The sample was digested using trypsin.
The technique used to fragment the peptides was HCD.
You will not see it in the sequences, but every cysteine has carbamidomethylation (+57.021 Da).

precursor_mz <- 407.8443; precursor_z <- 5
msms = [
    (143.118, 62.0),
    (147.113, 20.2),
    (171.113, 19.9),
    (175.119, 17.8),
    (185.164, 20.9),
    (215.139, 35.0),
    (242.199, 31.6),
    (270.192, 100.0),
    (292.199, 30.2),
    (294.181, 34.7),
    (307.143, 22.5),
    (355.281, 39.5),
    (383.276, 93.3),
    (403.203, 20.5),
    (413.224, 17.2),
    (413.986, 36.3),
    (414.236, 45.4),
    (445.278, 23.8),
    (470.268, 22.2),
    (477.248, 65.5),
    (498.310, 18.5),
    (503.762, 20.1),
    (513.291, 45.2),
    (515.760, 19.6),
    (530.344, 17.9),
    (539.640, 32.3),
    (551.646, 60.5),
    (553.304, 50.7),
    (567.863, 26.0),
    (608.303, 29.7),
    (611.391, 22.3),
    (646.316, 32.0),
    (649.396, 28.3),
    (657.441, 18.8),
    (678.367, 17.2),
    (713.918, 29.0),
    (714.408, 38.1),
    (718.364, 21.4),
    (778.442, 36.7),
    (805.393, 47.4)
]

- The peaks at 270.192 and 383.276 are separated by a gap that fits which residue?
  The gap comes to 113.084. The residue that fits is leucine or isoleucine (L/I), residue mass 113.084.

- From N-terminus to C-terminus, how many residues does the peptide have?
  Its length is 16 residues.

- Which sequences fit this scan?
  RLLPEEYHRVLVNIRK
Assignment confidence: near certain, 99%

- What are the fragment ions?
  147.113 -> y1; 530.344 -> y4; 567.863 -> y9 2+; 649.396 -> y10 2+; 713.918 -> y11 2+; 778.442 -> y12 2+; 551.646 -> y13 3+; 270.192 -> b2; 383.276 -> b3; 242.199 -> a2; 355.281 -> a3

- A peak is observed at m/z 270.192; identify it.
  m/z 270.192: b2, the first 2 residues (RL), charge 1+.

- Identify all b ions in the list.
  b2 and b3.

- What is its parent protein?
  RRP12-like protein (RRP12, Q5JTH9), residues 1022 to 1037.

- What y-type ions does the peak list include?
  y1, y4, y9, y10, y11, y12 and y13.